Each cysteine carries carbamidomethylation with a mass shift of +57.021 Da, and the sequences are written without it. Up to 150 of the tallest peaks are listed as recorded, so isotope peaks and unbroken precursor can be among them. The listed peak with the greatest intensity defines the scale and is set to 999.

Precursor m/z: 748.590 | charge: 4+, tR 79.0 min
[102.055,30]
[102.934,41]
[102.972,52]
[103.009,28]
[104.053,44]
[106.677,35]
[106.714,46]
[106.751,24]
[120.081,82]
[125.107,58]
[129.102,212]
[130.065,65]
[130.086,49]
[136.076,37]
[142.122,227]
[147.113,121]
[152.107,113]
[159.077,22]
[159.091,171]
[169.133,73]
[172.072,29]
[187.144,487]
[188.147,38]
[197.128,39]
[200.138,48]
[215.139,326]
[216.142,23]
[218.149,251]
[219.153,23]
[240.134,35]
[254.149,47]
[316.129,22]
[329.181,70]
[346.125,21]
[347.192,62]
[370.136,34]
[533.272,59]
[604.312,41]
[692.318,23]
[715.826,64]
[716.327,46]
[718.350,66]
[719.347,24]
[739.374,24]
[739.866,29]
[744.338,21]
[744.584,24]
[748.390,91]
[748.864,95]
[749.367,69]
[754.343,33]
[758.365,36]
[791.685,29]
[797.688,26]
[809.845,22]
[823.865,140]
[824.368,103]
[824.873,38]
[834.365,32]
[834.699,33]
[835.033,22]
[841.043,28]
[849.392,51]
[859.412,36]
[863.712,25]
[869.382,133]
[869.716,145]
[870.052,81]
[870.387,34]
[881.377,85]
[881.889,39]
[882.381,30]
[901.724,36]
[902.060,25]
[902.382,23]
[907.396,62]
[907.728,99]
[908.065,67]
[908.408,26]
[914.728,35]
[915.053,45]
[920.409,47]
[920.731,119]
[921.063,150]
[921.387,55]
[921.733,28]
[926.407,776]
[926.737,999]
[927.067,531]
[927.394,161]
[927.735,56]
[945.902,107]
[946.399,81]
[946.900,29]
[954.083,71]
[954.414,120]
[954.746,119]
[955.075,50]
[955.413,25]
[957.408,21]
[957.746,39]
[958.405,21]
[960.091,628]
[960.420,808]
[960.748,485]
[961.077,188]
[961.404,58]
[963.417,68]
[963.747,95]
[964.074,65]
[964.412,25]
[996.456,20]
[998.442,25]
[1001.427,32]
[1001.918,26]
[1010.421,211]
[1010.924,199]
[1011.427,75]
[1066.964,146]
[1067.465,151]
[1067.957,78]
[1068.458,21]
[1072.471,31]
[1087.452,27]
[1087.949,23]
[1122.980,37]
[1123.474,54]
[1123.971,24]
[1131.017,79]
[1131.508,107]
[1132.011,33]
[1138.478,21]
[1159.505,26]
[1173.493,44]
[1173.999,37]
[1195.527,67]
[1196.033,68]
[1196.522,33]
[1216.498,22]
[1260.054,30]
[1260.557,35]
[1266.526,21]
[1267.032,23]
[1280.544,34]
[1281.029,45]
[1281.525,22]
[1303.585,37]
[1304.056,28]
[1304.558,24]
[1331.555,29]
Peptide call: LTGNSEEKIEEDTDRDYFMNAWEAK [0.99]
Theoretical neutral mass: 2990.3240 Da | Intensity explained: 71% | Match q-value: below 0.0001
Peak assignments: E immonium (102.06) | M immonium (104.05) | F immonium (120.08) | y1-18 (129.10) | y1-17 (130.09) | Y immonium (136.08) | y1 (147.11) | internal TG (159.08) | W immonium (159.09) | internal GN (172.07) | a2 (187.14) | a2 13C (188.15) | b2-18 (197.13) | y2-18 (200.14) | b2 (215.14) | b2 13C (216.14) | y2 (218.15) | y2 13C (219.15) | b3-18 (254.15) | internal WE (316.13) | y3-18 (329.18) | internal SEE (346.13) | y3 (347.19) | y4 (533.27) | y5 (604.31) | y11^2 (715.83) | y11^2 13C (716.33) | y6 (718.35) | y6 13C (719.35) | parent-17^4 (744.34) | parent-17^4 13C (744.58) | y18^3 (754.34) | y13^2 (823.87) | y13^2 13C (824.37) | y13^2 13C2 (824.87) | y7 (849.39) | b8 (859.41) | y21^3 (869.38) | y21^3 13C (869.72) | y21^3 13C2 (870.05) | y21^3 13C3 (870.39) | y14^2 (881.38) | y22^3 (907.40) | y22^3 13C (907.73) | y22^3 13C2 (908.07) | y23^3 (926.41) | y23^3 13C (926.74) | y23^3 13C2 (927.07) | y23^3 13C3 (927.39) | y15^2 (945.90) | y15^2 13C (946.40) | y15^2 13C2 (946.90) | y24^3 (960.09) | y24^3 13C (960.42) | y24^3 13C2 (960.75) | y24^3 13C3 (961.08) | y8 (996.46) | b17^2 (998.44) | y16^2 (1010.42) | y16^2 13C (1010.92) | y16^2 13C2 (1011.43) | y17^2 (1066.96) | y17^2 13C (1067.47) | y18^2 (1131.02) | y19^2 (1195.53) | y19^2 13C (1196.03) | y20^2 (1260.05) | y20^2 13C (1260.56)

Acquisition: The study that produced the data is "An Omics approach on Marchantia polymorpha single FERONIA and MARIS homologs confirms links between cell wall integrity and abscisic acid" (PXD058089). The sample was sourced from Marchantia polymorpha. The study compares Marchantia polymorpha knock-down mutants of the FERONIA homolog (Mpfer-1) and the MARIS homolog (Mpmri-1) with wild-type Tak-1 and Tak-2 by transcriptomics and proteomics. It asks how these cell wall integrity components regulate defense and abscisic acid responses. Sample details: run type: fraction series; material: thallus with rhizoids; pooled conditions: Tak-1, Tak-2, Mpfer-1, Mpmri-1; extract: strong cation exchange fractionation; fraction: SCX fraction 8. Proteins were cut into peptides with trypsin. Spectra were acquired by HCD fragmentation; the instrument was Q Exactive Plus.